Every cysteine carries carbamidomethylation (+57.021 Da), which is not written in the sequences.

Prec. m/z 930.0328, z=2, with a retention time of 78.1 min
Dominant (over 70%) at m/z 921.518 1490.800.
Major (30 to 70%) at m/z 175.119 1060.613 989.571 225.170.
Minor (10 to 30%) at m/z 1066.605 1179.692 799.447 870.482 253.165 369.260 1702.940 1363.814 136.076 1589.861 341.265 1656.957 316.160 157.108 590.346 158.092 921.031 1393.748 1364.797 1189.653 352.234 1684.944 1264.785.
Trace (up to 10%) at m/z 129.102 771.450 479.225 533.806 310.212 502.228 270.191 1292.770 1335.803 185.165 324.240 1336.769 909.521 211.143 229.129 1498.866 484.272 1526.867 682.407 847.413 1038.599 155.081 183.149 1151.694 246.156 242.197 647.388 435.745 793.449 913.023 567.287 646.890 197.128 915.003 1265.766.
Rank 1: RLVPGFEAPVLLAYSAR
Estimated confidence: near certain
Modifications: none
Monoisotopic mass: 1858.0465 Da
Share of listed intensity explained: 83%
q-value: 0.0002
Source protein: Glutamine synthetase (SAMN04488557_1075, A0A1I7N2D0)
Observed mass: 1858.051 Da
Identified fragments:
- y(1), 175.12
- y(2), 246.16
- y(5), 567.29
- y(7), 793.45
- y(9), 989.57
- y(10), 1060.61
- y(11), 1189.65
- y(13), 1393.75
- y(14), 1490.80
- y(15), 1589.86
- y(16), 1702.94
- b(2), 270.19
- b(3), 369.26
- b(7), 799.45
- b(8), 870.48
- b(8)++, 435.75
- b(9)++, 484.27
- b(10), 1066.61
- b(10)++, 533.81
- b(11), 1179.69
- b(11)++, 590.35
- b(12), 1292.77
- b(12)++, 646.89
- b(13), 1363.81
- b(13)++, 682.41
- b(14), 1526.87
- b(16), 1684.94
- y(1)-H2O, 157.11
- y(1)-NH3, 158.09
- y(2)-NH3, 229.13
- y(3)-NH3, 316.16
- y(4)-NH3, 479.23
- b(2)-NH3, 253.17
- b(3)-NH3, 352.23
- a(2), 242.20
- a(3), 341.27
- a(7), 771.45
- a(11), 1151.69
- a(14), 1498.87
- precursor-H2O++, 921.03
- precursor-NH3++, 921.52
- internal PG, 155.08
- internal VP, 197.13
- internal LVP, 310.21
- internal PGFEA, 502.23
- immonium Y, 136.08
- b(12)++ isotope, 647.39

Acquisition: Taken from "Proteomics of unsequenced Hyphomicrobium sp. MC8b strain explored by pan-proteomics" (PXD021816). The biological material was derived from Hyphomicrobium sp. MC8b. Conditions of this sample: strain: MC8b; material: cells; medium: mineral minimal medium; time: exponential phase; genome: PRJEB40967. The enzyme used for digestion was trypsin. Analysis was carried out on Q Exactive HF.